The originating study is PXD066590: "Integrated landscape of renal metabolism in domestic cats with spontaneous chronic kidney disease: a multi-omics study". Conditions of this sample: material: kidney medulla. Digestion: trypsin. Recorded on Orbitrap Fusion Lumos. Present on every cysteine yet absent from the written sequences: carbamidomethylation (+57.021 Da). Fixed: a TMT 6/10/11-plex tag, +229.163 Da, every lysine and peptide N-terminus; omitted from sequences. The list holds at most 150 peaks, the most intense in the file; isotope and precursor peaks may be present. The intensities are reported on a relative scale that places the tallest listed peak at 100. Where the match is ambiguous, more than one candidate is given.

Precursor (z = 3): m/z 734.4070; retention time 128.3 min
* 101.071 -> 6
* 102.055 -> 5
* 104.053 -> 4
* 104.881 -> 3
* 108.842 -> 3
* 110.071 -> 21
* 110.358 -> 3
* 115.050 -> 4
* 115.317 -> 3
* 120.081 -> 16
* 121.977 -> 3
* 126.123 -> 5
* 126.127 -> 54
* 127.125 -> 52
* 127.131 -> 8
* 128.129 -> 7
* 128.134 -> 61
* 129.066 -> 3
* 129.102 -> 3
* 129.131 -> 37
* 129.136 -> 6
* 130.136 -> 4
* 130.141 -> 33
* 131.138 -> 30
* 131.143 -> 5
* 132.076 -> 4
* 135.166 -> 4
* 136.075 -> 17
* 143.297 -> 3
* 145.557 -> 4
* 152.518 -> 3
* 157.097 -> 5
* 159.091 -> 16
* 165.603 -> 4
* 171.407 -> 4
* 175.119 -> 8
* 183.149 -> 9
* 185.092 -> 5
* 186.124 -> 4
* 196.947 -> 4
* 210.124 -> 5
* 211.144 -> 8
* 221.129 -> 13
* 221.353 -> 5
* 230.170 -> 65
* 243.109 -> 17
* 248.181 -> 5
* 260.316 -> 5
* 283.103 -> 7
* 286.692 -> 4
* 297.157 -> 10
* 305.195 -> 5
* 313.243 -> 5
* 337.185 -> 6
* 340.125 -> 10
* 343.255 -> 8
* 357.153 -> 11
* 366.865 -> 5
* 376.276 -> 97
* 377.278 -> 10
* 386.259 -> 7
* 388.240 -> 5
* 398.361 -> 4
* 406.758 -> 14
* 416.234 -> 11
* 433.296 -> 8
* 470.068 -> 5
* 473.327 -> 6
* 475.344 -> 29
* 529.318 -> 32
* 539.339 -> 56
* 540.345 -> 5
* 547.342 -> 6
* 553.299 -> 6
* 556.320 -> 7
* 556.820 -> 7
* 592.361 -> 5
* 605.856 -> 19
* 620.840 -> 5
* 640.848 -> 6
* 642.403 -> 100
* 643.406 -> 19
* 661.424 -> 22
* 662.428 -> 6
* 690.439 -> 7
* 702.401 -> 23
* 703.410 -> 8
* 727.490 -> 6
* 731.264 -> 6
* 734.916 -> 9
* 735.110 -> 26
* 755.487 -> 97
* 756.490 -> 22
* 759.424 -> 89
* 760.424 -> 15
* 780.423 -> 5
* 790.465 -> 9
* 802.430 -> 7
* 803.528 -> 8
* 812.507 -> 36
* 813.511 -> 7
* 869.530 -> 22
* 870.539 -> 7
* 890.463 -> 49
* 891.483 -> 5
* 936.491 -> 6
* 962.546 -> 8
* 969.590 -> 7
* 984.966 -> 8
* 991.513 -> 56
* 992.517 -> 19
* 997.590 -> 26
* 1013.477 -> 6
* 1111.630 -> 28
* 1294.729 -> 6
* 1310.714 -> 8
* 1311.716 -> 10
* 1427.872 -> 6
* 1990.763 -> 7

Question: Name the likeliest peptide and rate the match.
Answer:
1. GEILIGGQNVTMGYYK (99%)

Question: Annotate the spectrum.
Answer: [(101.071, "imm(Q)"), (102.055, "imm(E)"), (104.053, "imm(M)"), (115.050, "int(GG)"), (126.123, "reporter ion"), (126.127, "reporter ion"), (127.125, "reporter ion"), (127.131, "reporter ion"), (128.129, "reporter ion"), (128.134, "reporter ion"), (129.131, "reporter ion"), (129.136, "reporter ion"), (130.136, "reporter ion"), (130.141, "reporter ion"), (131.138, "reporter ion"), (131.143, "reporter ion"), (136.075, "imm(Y)"), (230.170, "tag ion"), (243.109, "int(QN)"), (357.153, "int(GGQN)"), (376.276, "y1"), (377.278, "y1 isotope"), (388.240, "a2"), (416.234, "b2"), (529.318, "b3"), (539.339, "y2"), (540.345, "y2 isotope"), (642.403, "b4"), (643.406, "b4 isotope"), (702.401, "y3"), (703.410, "y3 isotope"), (727.490, "a5"), (755.487, "b5"), (756.490, "b5 isotope"), (759.424, "y4"), (760.424, "y4 isotope"), (812.507, "b6"), (813.511, "b6 isotope"), (869.530, "b7"), (870.539, "b7 isotope"), (890.463, "y5"), (969.590, "a8"), (991.513, "y6"), (992.517, "y6 isotope"), (997.590, "b8"), (1111.630, "b9"), (1294.729, "b11-NH3")]

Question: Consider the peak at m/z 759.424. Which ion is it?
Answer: That peak, m/z 759.424, is y4: the last 4 residues (GYYK), charge 1+.

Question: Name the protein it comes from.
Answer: long-chain-fatty-acid--CoA ligase (ACSL3, A0ABI7ZPK7), residues 550 to 565.

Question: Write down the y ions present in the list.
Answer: y1, y2, y3, y4, y5 and y6.

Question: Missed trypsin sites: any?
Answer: None were missed.